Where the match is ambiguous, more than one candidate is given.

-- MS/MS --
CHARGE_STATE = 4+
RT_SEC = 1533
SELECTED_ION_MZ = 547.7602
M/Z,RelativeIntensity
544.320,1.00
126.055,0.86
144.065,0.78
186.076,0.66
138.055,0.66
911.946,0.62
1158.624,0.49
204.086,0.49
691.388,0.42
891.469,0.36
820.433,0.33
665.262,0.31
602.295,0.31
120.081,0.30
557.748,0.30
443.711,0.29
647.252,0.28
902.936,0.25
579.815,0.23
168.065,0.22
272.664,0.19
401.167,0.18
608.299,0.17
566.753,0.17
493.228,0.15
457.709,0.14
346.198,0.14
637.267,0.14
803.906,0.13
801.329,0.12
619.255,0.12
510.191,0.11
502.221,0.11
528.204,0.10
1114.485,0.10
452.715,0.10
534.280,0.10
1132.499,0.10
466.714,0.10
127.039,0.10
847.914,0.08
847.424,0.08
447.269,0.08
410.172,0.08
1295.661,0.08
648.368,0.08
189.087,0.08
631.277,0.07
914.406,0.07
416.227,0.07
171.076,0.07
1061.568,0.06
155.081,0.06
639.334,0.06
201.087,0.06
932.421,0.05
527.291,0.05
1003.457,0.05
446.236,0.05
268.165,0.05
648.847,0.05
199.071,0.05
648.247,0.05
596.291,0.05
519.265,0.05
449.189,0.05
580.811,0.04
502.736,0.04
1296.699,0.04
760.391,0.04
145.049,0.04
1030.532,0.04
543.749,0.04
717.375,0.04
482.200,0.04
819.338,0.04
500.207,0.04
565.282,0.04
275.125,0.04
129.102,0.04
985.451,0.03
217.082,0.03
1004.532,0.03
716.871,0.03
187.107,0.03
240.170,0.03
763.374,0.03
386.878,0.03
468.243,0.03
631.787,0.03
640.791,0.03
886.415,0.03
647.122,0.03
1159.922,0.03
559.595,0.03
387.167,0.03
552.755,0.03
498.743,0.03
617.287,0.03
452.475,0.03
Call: ESSSHHPGIAEFPSRGK plus O-linked sugar of composition HexNAc1Hex1 (+365.132 Da), site not determined (90%)
Observed mass: 2187.012 Da
Identified fragments: imm. F (120.081), y1-18 (129.102), HexNAc fragment (138.055), HexNAc fragment (144.065), int PG (155.081), HexNAc-2H2O (168.065), HexNAc-H2O (186.076), y2-17 (187.107), a2 (189.087), b2-18 (199.071), int AE (201.087), HexNAc (204.086), b2 (217.082), int PGI (268.165), y5(2+) (272.664), int HH (275.125), y6(2+) (346.198), y11(3+) (386.878), b8-18(2+) (401.167), b8(2+) (410.172), y8(2+) (446.236), y4 (447.269), int SSHH (449.189), b9-18(2+) (457.709), b9(2+) (466.714), int PGIAE (468.243), b10-18(2+) (493.228), a5 (500.207), b5-18 (510.191), y5-17 (527.291), b5 (528.204), y5 (544.320), b11-18(2+) (557.748), b16(3+) (559.595), y16(3+) (565.282), b11(2+) (566.753), y11(2+) (579.815), Y0(3+) (608.299), b12-18(2+) (631.277), a6 (637.267), y12-18(2+) (639.334), b6-18 (647.252), b6 (665.262), y6 (691.388), y13(2+) (716.871), y13(2+) iso1 (717.375), y14(2+) (760.391), b8-18 (801.329), y15(2+) (803.906), b8 (819.338), y7 (820.433), y16(2+) (847.424), y8 (891.469), Y0(2+) (911.946), b9-18 (914.406), b9 (932.421), b10-18 (985.451), b10 (1003.457), y10 (1061.568), b11-18 (1114.485), b11 (1132.499), y11 (1158.624)

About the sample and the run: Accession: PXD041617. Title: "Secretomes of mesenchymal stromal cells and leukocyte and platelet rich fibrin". Organism: Homo sapiens. Sample details: material: L-PRF conditioned medium; extract: conditioned medium, 3 kDa ultrafiltration. Proteins were proteolysed with trypsin. Fragmentation was carried out by HCD, with LTQ Orbitrap Elite as the instrument.